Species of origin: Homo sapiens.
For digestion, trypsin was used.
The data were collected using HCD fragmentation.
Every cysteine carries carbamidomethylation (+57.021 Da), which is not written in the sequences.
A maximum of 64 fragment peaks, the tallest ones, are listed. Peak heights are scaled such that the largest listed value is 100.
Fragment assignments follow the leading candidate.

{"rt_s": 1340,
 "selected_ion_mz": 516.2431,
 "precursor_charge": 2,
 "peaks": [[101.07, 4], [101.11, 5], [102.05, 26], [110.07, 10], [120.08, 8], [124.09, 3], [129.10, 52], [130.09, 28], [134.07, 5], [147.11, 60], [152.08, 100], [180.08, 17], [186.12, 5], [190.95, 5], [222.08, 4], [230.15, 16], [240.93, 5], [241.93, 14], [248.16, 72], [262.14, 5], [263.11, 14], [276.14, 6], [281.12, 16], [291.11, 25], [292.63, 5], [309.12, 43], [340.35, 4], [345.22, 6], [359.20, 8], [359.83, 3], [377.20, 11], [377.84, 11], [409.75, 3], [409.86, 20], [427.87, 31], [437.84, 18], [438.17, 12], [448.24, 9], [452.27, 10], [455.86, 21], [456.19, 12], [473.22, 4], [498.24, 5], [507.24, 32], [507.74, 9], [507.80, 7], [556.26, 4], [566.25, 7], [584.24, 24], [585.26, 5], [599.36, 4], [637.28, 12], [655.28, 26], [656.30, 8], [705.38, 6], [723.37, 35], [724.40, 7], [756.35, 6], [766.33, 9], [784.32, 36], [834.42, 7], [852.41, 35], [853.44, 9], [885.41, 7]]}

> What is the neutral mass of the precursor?
Evaluating 2 × (m/z − 1.00728) gives 1030.472 Da.

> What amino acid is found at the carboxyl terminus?
Lysine, K.

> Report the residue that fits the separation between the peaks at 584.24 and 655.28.
The gap amounts to 71.04; the matching residue is alanine (A) at residue mass 71.04.

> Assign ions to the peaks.
y(1) 147.11
y(2) 248.16
y(3) 377.20
y(4) 448.24
y(6) 723.37
y(7) 852.41
b(1) 180.08
b(2) 309.12
b(3) 456.19
b(4) 584.24
b(4)^2+ 292.63
b(5) 655.28
b(6) 784.32
y(1)-H2O 129.10
y(1)-NH3 130.09
y(2)-H2O 230.15
y(3)-H2O 359.20
b(2)-H2O 291.11
b(3)-H2O 438.17
b(5)-H2O 637.28
a(1) 152.08
a(2) 281.12
precursor-H2O^2+ 507.24
internal FQ 276.14
imm. Q 101.07
imm. K 101.11
imm. E 102.05
imm. H 110.07
imm. F 120.08

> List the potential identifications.
(ac)-HEFQAETK
ID confidence: 0.99

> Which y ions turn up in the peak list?
y1, y2, y3, y4, y6 and y7.